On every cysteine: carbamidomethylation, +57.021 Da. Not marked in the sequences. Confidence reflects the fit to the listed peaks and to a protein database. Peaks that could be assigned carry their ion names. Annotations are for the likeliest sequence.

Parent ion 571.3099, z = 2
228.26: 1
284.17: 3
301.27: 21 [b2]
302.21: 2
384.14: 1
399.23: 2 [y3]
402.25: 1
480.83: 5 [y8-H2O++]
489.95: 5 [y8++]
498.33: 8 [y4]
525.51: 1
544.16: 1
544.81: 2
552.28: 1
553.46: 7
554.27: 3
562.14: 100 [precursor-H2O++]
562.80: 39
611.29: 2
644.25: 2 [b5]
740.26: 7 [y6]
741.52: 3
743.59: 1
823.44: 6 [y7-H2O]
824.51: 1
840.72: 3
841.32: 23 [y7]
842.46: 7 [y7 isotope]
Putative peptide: YHTEIVFAR(+6.02) (0.99)
PTMs: a heavy SILAC label on R9
Matched intensity: 72%
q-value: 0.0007
Protein match: Sodium/potassium-transporting ATPase subunit alpha-1 (Atp1a1, Q8VDN2)
Position in protein: 684-692
Protein's organism: Mus musculus
Precursor neutral mass: 1140.605 Da

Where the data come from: In terms of species, the sample is from Mus musculus. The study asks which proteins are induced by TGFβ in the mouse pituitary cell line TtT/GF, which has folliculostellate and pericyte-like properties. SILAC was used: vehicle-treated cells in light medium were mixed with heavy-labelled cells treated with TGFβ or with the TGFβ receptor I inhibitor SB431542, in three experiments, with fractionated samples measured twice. Recorded for this sample: strain: TtT/GF; material: cultured cells; silac mix: vehicle (light) and SB431542 TGFβ receptor I inhibitor (heavy); fraction: fraction 14. Digest: trypsin. Note that the instrument was LTQ Orbitrap. MS2 resolution: low (0.5 m/z tolerance).